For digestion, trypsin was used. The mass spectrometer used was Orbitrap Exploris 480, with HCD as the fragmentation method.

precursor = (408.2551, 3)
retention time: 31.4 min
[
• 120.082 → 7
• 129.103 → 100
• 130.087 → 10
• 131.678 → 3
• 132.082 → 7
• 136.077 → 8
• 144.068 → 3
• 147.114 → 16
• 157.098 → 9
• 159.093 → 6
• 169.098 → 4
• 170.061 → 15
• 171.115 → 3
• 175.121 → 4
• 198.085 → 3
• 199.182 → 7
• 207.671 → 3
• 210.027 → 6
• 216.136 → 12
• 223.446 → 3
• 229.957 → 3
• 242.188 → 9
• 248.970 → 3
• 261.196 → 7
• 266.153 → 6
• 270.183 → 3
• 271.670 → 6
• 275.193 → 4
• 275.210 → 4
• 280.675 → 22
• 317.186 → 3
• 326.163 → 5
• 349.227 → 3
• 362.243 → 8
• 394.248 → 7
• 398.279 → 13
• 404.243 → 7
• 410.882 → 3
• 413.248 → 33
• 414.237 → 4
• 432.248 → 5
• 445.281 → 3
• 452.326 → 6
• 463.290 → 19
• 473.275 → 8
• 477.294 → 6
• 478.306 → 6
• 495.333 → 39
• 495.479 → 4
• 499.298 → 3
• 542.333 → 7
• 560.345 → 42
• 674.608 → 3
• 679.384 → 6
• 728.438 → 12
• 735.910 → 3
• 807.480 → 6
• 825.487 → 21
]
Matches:
  [Carbamyl]-LIKPPAPTSKK (prob. 0.90)
Mods: carbamylation on the N-terminus
Precursor error: -0.8 ppm
Share of listed intensity explained: 76%
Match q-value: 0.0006
Precursor neutral mass: 1221.743 Da
Order taken from the database: P5-A6
Ion assignments: a1 = 129.10 | y1-NH3 = 130.09 | y1 = 147.11 | b1 = 157.10 | int. PA = 169.10 | int. SK = 216.14 | a2 = 242.19 | int. PPA = 266.15 | b2 = 270.18 | y5-H2O 2+ = 271.67 | y2 = 275.21 | y5 2+ = 280.68 | int. TSK = 317.19 | y3 = 362.24 | int. KPPA = 394.25 | b3 = 398.28 | y8-H2O 2+ = 404.24 | y8 2+ = 413.25 | int. PTSK = 414.24 | y4-H2O = 445.28 | y4 = 463.29 | y9 2+ = 477.29 | b4-NH3 = 478.31 | b4 = 495.33 | y5-H2O = 542.33 | y5 = 560.35 | y7 = 728.44 | y8-H2O = 807.48 | y8 = 825.49